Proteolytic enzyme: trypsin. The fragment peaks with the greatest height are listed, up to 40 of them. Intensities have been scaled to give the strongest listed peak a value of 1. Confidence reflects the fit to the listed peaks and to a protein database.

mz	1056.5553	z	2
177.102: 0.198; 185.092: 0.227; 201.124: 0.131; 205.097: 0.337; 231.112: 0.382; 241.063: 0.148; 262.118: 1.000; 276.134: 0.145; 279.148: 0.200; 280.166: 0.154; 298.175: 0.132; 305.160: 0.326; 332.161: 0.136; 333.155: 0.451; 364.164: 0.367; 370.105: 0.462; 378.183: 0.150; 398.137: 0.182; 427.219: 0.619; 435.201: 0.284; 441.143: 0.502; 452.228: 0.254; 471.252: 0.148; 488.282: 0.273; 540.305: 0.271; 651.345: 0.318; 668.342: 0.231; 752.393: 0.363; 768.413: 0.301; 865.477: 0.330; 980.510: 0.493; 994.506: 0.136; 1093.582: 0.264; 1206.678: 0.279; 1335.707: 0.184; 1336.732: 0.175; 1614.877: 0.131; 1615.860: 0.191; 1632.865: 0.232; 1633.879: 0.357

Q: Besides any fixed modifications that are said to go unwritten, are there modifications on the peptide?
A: Negative.

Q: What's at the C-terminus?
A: The residue is lysine (K).

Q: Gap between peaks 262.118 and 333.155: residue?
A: The gap is 71.037, which matches alanine (A), residue mass 71.037.

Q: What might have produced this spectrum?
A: GFGAFPSLEILDLTYNNLK
Confidence: 0.99

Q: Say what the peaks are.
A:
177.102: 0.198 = a2; 185.092: 0.227 = PS internal; 201.124: 0.131 = SL internal; 205.097: 0.337 = b2; 231.112: 0.382 = ?; 241.063: 0.148 = ?; 262.118: 1.000 = b3; 276.134: 0.145 = FGA internal; 279.148: 0.200 = ?; 280.166: 0.154 = PSL-H2O internal; 298.175: 0.132 = PSL internal; 305.160: 0.326 = a4; 332.161: 0.136 = FPS internal; 333.155: 0.451 = b4; 364.164: 0.367 = ?; 370.105: 0.462 = ?; 378.183: 0.150 = ?; 398.137: 0.182 = ?; 427.219: 0.619 = PSLE internal; 435.201: 0.284 = ?; 441.143: 0.502 = ?; 452.228: 0.254 = ?; 471.252: 0.148 = y4-NH3; 488.282: 0.273 = y4; 540.305: 0.271 = PSLEI internal; 651.345: 0.318 = y5; 668.342: 0.231 = ?; 752.393: 0.363 = y6; 768.413: 0.301 = y13 2+; 865.477: 0.330 = y7; 980.510: 0.493 = y8; 994.506: 0.136 = ?; 1093.582: 0.264 = y9; 1206.678: 0.279 = y10; 1335.707: 0.184 = y11; 1336.732: 0.175 = ?; 1614.877: 0.131 = y14-H2O; 1615.860: 0.191 = y14-NH3; 1632.865: 0.232 = ?; 1633.879: 0.357 = ?

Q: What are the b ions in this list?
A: b2, b3 and b4.

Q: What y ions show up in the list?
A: y4, y5, y6, y7, y8, y9, y10, y11 and y13.

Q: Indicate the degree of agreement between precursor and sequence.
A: Expected m/z 1056.5542; deviation +1.0 ppm.